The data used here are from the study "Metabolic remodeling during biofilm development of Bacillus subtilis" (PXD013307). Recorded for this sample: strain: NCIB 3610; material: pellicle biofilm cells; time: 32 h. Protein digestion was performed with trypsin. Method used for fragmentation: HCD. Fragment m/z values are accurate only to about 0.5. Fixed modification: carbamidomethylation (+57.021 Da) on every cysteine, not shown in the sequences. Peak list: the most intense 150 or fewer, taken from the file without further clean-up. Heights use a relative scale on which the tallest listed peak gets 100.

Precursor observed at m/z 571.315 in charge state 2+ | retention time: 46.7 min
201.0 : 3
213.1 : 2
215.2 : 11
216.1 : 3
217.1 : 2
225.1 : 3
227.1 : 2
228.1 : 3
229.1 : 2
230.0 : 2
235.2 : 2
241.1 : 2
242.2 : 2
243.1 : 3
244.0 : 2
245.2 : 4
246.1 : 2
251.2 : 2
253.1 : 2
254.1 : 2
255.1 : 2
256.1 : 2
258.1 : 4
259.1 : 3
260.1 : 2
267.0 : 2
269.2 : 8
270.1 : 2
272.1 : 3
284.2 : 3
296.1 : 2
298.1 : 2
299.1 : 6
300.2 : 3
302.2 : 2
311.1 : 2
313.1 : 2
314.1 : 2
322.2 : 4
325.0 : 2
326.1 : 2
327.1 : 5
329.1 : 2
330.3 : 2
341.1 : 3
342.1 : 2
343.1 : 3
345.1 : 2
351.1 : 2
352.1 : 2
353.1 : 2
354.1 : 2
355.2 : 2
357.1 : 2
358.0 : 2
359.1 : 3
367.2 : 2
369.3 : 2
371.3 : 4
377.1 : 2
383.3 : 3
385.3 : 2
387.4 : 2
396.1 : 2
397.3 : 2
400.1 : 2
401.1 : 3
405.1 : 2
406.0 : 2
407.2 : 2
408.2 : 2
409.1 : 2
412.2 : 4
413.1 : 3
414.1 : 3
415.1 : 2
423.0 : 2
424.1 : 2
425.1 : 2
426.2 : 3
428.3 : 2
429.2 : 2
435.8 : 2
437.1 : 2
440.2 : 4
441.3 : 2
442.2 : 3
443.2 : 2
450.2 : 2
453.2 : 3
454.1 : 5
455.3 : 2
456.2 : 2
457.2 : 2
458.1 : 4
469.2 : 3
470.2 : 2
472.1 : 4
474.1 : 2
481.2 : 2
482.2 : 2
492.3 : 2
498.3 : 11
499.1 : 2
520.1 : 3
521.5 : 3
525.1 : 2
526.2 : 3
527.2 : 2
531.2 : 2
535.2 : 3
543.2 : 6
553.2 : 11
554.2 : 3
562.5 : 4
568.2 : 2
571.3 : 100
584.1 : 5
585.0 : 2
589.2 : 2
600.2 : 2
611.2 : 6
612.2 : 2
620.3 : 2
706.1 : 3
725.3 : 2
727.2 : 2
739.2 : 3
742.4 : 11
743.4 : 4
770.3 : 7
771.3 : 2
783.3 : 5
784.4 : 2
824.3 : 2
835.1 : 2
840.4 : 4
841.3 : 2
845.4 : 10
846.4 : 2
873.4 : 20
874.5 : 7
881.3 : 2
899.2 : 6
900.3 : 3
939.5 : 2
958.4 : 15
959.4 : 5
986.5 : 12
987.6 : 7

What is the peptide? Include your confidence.
#1 RLIDIMMIH | firm, 99%

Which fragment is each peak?
253.1 → b2-NH3+
269.2 → y2+
383.3 → b3+
400.1 → y3+
498.3 → b4+
499.1 → b4+ 13C
531.2 → y4+
611.2 → b5+
612.2 → b5+ 13C
725.3 → b6-NH3+
742.4 → b6+
743.4 → b6+ 13C
873.4 → b7+
874.5 → b7+ 13C
986.5 → b8+
987.6 → b8+ 13C